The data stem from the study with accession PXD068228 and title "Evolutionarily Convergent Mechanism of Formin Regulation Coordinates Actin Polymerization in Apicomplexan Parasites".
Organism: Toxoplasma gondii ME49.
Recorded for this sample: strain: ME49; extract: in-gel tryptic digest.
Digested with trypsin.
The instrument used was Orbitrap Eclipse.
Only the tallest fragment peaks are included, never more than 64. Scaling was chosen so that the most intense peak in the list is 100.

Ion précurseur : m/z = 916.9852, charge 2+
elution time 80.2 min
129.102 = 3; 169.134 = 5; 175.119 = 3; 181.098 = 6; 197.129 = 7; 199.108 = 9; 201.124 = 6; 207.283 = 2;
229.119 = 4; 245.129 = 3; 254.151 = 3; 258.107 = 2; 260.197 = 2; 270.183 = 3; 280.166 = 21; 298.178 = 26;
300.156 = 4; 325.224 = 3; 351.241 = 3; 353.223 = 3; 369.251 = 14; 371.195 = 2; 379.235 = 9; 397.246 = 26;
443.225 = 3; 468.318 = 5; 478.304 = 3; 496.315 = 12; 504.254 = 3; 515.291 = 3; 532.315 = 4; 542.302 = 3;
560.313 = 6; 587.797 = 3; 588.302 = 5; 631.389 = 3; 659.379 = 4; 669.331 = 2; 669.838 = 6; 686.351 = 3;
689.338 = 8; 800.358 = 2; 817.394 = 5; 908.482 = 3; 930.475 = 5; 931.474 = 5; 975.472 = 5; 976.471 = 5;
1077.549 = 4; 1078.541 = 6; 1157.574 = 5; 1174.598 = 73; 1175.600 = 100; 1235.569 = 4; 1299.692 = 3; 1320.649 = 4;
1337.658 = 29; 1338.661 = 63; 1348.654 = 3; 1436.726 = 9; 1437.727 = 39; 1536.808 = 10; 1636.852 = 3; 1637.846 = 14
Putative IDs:
  VPTVVYPFLQGQGQGSR	99%
Modified residues: none
Intensity explained: 67%
Bonds covered: 11 of 16
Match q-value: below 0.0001
From protein: Rhoptry neck protein RON8 (RON8, S8F1T4)
Location: 726-742
Protein's organism: Toxoplasma gondii
Order taken from the database: V1-P2, G11-Q12, G13-S16
Peak labels:
a2	169.134
y1	175.119
internal-PT-H2O	181.098
b2	197.129
internal-PT	199.108
internal-TV	201.124
y2-NH3	245.129
a3	270.183
b3-H2O	280.166
b3	298.178
a4	369.251
b4-H2O	379.235
b4	397.246
a5	468.318
b5-H2O	478.304
b5	496.315
y5	504.254
internal-PTVVY	560.313
y11++	587.797
b6	659.379
y12++	669.331
y7	689.338
y8-NH3	800.358
y8	817.394
parent-NH3++	908.482
y9	930.475
y9 M+1	931.474
y10	1077.549
y11-NH3	1157.574
y11	1174.598
y11 M+1	1175.600
y12-NH3	1320.649
y12	1337.658
y13	1436.726
y15	1636.852